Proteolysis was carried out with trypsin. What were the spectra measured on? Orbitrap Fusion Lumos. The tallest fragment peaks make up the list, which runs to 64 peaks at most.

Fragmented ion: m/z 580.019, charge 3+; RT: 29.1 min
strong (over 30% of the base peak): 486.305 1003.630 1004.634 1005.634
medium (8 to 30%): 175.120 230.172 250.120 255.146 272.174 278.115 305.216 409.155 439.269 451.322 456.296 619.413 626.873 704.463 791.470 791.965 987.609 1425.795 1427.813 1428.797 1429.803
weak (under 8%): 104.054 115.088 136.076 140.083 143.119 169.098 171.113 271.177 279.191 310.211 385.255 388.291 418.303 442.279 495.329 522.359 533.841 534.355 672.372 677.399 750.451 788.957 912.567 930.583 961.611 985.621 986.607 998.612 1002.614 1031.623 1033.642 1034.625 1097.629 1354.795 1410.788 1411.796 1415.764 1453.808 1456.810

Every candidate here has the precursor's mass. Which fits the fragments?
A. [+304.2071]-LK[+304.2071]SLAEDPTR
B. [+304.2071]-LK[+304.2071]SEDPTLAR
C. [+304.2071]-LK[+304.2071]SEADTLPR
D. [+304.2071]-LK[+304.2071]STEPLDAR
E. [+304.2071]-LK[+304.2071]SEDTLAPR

The answer is C, [+304.2071]-LK[+304.2071]SEADTLPR.

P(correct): 0.99
Marked peaks:
- y1 +R, 175.12
- y2 +P, 272.17
- y3 +L, 385.26
- y4 +T, 486.31
- y6 +AD, 672.37
- b1 +[+304.2071]-L, 418.30
- b4 2+ +K[+304.2071]SE, 533.84
- b6 2+ +AD, 626.87
- b7 2+ +T, 677.40
- y2-NH3, 255.15
- cleaved tag, 305.22